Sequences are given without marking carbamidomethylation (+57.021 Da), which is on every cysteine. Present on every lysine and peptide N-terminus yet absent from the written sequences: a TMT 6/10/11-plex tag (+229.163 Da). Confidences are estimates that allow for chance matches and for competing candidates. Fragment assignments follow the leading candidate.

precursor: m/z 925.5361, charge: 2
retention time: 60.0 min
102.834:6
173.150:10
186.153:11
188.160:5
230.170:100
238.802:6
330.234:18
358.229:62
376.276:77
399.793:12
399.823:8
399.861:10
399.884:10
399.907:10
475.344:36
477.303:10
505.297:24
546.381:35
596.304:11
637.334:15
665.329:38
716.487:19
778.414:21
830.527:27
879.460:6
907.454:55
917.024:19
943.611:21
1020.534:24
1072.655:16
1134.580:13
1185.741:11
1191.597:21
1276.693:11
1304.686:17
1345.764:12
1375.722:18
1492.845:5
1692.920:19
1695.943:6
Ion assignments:
mz,ion
376.28,y1 +K
475.34,y2 +V
546.38,y3 +A
716.49,y5 +GL
830.53,y6 +N
943.61,y7 +L
1072.66,y8 +E
1185.74,y9 +L
1345.76,y10 +C
1492.85,y11 +F
358.23,b1 +Q
505.30,b2 +F
665.33,b3 +C
778.41,b4 +L
907.45,b5 +E
1020.53,b6 +L
1134.58,b7 +N
1191.60,b8 +G
1304.69,b9 +L
1375.72,b10 +A
330.23,a1
477.30,a2
637.33,a3
879.46,a5
1276.69,a9
917.02,prec-NH3++
230.17,tag ion
Possible identities:
  QFCLELNGLAVK, almost certain
Formula: C78[13C]8H142N18[15N]2O22S | Calculated mass: 1849.0537 Da | Explained intensity: 85% | Bond coverage: 11 of 11 | Source protein: MOB-like protein phocein (Mob4, Q9QYW3) | Residues: 76-87 | Measured neutral mass: 1849.058 Da | Residues the ladder does not order: none

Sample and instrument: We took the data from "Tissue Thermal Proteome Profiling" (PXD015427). Organism: Rattus norvegicus. The digest was prepared with trypsin. Instrument: Q Exactive; fragmentation: HCD.